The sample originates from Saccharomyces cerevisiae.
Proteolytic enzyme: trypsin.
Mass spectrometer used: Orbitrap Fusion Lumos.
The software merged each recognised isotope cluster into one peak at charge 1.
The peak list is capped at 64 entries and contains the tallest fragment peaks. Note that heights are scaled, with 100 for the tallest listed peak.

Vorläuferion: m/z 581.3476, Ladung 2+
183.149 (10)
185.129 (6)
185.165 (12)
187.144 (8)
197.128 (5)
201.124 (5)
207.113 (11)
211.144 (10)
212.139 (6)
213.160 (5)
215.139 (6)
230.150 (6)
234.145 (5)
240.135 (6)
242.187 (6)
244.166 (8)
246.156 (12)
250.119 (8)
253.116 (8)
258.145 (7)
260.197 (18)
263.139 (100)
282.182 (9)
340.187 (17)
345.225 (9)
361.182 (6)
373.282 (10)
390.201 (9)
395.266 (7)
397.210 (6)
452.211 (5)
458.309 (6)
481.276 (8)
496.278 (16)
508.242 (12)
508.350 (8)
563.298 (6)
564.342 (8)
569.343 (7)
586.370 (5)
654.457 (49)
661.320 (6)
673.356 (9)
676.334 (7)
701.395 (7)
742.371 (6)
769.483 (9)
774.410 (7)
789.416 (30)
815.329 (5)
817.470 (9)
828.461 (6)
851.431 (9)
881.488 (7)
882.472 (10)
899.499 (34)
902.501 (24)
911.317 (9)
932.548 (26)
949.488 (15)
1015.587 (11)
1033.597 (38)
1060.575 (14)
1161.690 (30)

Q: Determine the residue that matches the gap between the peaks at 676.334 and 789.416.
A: Observed difference: 113.082. Matching residue: leucine or isoleucine (L/I). Residue mass: 113.084.

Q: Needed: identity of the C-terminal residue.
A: Lysine (K).

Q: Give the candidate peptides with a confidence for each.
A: KTYDPAIILK, very strong

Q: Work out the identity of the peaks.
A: b2-H2O at 212.139, b2 at 230.150, y2-H2O at 242.187, y2 at 260.197, internal PAI at 282.182, y3 at 373.282, internal PAII at 395.266, internal DPAI at 397.210, b4 at 508.242, internal PAIIL at 508.350, y6 at 654.457, b6 at 676.334, y7 at 769.483, b7 at 789.416, b8 at 902.501, y8 at 932.548, b9 at 1015.587, y9 at 1033.597, precursor at 1161.690

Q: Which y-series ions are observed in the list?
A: y2, y3, y6, y7, y8 and y9.

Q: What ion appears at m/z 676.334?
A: It is b6 at m/z 676.334: the first 6 residues (KTYDPA), charge 1+.